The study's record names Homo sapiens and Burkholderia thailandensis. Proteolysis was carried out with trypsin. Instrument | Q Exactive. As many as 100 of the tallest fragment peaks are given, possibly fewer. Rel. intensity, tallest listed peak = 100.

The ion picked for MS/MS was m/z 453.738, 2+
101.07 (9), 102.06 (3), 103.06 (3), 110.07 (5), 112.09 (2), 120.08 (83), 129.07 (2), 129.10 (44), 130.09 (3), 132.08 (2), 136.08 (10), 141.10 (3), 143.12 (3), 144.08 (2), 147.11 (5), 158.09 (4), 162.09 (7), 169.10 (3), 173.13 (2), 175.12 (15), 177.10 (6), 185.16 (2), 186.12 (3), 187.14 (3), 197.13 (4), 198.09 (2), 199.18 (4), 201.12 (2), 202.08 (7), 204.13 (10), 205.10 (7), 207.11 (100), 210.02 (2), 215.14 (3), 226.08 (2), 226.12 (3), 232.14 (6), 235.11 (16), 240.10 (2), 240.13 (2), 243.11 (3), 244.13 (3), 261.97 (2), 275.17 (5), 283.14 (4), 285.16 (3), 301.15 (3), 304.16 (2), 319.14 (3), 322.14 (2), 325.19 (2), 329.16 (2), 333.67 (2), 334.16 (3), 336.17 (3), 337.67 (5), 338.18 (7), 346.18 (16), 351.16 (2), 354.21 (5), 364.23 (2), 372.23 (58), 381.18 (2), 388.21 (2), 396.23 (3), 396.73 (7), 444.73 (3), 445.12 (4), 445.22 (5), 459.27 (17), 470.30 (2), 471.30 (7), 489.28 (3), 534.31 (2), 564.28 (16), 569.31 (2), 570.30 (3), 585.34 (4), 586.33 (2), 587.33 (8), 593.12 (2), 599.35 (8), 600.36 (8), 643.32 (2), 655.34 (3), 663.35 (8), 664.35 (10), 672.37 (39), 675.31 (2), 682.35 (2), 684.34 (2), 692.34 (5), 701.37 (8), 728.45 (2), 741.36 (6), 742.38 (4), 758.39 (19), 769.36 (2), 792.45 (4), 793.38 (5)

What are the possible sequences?
#1 SFSNVPAGK (confident, 99%)

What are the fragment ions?
y1: 147.11
y2: 204.13
y3: 275.17
y4: 372.23
y5: 471.30
y6: 585.34
y7: 672.37
b2: 235.11
b3: 322.14
y1-H2O: 129.10
y1-NH3: 130.09
y2-H2O: 186.12
y4-H2O: 354.21
y7-NH3: 655.34
a2: 207.11
parent-H2O²⁺: 444.73
parent-NH3²⁺: 445.22
int. AG-CO: 101.07
int. AG: 129.07
int. PA-CO: 141.10
int. PA: 169.10
int. VP: 197.13
int. SN: 202.08
int. PAG: 226.12
int. SNV-H2O: 283.14
int. SNV: 301.15
int. VPAG: 325.19
immonium F: 120.08

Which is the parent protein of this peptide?
Inorganic pyrophosphatase (ppa, A0AAW9D400, Burkholderia thailandensis), residues 2 to 10.

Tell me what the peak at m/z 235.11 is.
m/z 235.11 is assigned as b2, that is, the first 2 residues (SF), charge 1+.

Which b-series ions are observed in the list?
b2 and b3.